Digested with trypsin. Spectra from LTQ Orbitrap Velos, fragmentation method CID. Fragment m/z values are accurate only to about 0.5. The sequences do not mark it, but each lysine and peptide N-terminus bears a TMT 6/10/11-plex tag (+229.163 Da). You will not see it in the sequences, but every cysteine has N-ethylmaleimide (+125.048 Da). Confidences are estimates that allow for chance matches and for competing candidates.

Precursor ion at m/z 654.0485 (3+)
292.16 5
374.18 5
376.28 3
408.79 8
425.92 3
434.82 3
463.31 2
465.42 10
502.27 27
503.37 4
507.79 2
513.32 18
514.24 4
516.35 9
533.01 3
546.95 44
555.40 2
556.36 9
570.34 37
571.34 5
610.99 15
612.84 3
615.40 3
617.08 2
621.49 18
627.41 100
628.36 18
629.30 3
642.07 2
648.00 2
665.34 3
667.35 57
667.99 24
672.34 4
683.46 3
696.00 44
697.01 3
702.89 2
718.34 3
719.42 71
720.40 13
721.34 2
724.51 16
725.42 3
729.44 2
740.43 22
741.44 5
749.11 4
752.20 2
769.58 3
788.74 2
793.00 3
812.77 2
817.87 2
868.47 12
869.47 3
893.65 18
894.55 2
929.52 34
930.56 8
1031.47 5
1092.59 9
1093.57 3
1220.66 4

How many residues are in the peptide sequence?
Peptide length = 15 residues.

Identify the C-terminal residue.
Residue: arginine (R).

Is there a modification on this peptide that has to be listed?
No modification to report.

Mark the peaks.
* 513.32 = y4+
* 570.34 = y5+
* 627.41 = y6+
* 740.43 = y7+
* 868.47 = y8+
* 434.82 = y8++
* 1031.47 = y9+
* 516.35 = y9++
* 621.49 = y11++
* 556.36 = b3+
* 719.42 = b4+
* 929.52 = b6+
* 465.42 = b6++
* 1092.59 = b7+
* 546.95 = b7++
* 1220.66 = b8+
* 610.99 = b8++
* 667.35 = b9++
* 696.00 = b10++
* 724.51 = b11++
* 893.65 = b14++
* 514.24 = y4+ 13C
* 571.34 = y5+ 13C
* 628.36 = y6+ 13C
* 720.40 = b4+ 13C
* 741.44 = y7+ 13C
* 869.47 = y8+ 13C
* 930.56 = b6+ 13C
* 1093.57 = b7+ 13C

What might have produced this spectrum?
NVLYPLYQLGGPQLR
Conf.: near certain

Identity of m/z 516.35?
The ion y9++ gives the peak at m/z 516.35; it corresponds to the last 9 residues (YQLGGPQLR), charge 2+.

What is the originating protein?
Large ribosomal subunit protein uL23m (Mrpl23, O35972), residues 4 to 18.

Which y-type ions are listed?
y4, y5, y6, y7, y8, y9 and y11.